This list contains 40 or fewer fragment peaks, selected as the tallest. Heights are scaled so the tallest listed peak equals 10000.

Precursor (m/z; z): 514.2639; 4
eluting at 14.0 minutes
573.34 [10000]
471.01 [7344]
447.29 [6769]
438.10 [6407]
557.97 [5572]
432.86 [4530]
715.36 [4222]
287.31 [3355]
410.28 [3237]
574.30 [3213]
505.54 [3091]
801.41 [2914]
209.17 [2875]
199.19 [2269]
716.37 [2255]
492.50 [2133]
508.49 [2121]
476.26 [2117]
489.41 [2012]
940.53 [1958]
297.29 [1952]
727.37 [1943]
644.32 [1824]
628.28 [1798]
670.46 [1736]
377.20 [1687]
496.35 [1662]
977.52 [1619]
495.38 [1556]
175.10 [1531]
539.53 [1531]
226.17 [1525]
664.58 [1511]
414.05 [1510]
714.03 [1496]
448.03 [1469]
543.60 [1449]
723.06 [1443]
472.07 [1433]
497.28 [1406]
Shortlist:
1) HASSGSTVHIHPQAAPVVCR (firm)
Modifications: none; Explained intensity: 66%; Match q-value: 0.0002; Protein: E3 ubiquitin-protein ligase HUWE1 (Huwe1, Q7TMY8); Taxon: Mus musculus; Observed mass: 2053.026 Da
Peak annotations: y1 = 175.10, b2 = 209.17, y5 2+ = 287.31, y3 = 377.20, b9 2+ = 432.86, b13 3+ = 447.29, y9 2+ or b14 3+ = 471.01, y4 = 476.26, b10 2+ = 489.41, y10 2+ = 539.53, b11 2+ = 557.97, y5 = 573.34, y5 isotope = 574.30, b7 = 628.28, y6 = 644.32, y12 2+ = 664.58, b13 2+ = 670.46, y13 2+ = 714.03, y7 = 715.36, y7 isotope = 716.37, b8 = 727.37, y9 = 940.53, b10 = 977.52

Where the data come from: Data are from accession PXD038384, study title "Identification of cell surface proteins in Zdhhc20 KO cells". The origin of the sample is Mus musculus. Enzyme: trypsin. Fragmentation by HCD; spectra measured on Orbitrap Fusion Lumos. Fragment m/z values are accurate only to about 0.5.